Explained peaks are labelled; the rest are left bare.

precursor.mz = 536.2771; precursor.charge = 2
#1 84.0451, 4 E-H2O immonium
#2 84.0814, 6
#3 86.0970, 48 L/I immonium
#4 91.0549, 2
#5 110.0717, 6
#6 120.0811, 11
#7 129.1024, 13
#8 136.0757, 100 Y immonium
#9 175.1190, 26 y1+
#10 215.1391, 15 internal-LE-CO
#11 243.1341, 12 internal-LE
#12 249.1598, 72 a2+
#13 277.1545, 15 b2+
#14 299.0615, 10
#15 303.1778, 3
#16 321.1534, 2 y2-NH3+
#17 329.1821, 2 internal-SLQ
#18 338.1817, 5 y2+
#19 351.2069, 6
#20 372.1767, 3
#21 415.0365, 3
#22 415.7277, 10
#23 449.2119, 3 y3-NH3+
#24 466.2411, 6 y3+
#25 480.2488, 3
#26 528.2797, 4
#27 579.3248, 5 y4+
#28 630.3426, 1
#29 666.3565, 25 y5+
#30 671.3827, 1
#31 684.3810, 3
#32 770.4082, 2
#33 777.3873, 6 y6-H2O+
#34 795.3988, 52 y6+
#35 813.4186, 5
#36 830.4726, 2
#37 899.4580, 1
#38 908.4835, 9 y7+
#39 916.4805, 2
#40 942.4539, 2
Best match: YLESLQYR
Confidence in the match: near certain
Modified residues: none
Elemental formula: C49H74N12O15
Calculated mass: 1070.5397 Da
Precursor mass error: -0.0 ppm
Intensity explained: 80%
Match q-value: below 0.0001
Organism: Mus musculus
Residues whose order the peaks leave open: none

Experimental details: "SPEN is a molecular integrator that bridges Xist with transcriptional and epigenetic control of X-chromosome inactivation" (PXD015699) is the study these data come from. The biological source of the sample is Mus musculus. Sample conditions: material: nuclear extract; extract: GFP-trap immunoprecipitate. The proteins were cleaved with trypsin. The spectra come from Q Exactive HF-X, and fragmentation was by HCD.